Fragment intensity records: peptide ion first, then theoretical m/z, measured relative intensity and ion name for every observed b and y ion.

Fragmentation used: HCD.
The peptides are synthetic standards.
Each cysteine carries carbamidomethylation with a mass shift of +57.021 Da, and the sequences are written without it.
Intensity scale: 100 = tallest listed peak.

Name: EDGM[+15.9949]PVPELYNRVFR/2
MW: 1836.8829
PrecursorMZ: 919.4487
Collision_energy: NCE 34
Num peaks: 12
175.119 100 y1
302.098 39 b3
322.187 12 y2
421.256 14 y3
449.134 15 b4
484.277 25 y7++
597.325 67 y9++
695.385 63 y11++
797.414 26 y13++
854.927 8 y14++
1193.643 51 y9
1389.764 11 y11

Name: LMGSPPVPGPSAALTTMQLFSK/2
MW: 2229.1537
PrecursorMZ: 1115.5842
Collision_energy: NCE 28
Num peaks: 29
147.113 1 y1
234.145 1 y2
245.132 1 b2
381.213 3 y3
389.185 2 b4
486.238 2 b5
494.297 2 y4
583.291 2 b6
622.356 1 y5
682.359 30 b7
753.396 1 y6
774.908 7 y15++
779.412 1 b8
836.433 1 b9
854.444 1 y7
921.495 100 y18++
955.492 2 y8
965.011 2 y19++
993.522 2 y20++
1068.576 1 y9
1139.613 2 y10
1210.650 1 y11
1275.677 1 b14
1394.735 2 y13
1451.756 2 y14
1548.809 46 y15
1647.877 1 y16
1744.930 4 y17
1841.983 1 y18

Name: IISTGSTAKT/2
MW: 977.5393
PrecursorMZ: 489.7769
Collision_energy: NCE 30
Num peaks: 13
120.066 10 y1
227.175 32 b2
248.160 9 y2
314.207 4 b3
319.198 4 y3
420.245 3 y4
433.235 2 y9++
472.277 3 b5
507.277 3 y5
564.299 14 y6
665.346 12 y7
752.378 100 y8
865.463 17 y9

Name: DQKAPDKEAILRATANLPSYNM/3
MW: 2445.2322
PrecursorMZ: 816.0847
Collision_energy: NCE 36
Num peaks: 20
150.058 32 y1
244.093 48 b2
264.101 55 y2
372.188 22 b3
427.165 8 y3
443.225 100 b4
492.243 4 b9++
514.197 3 y4
611.249 35 y5
655.305 3 b6
683.378 6 b12++
724.333 4 y6
769.420 3 b14++
804.939 13 b15++
861.960 73 b16++
896.475 10 y16++
918.502 46 b17++
983.479 4 b9
1010.545 9 b19++
1365.749 7 b12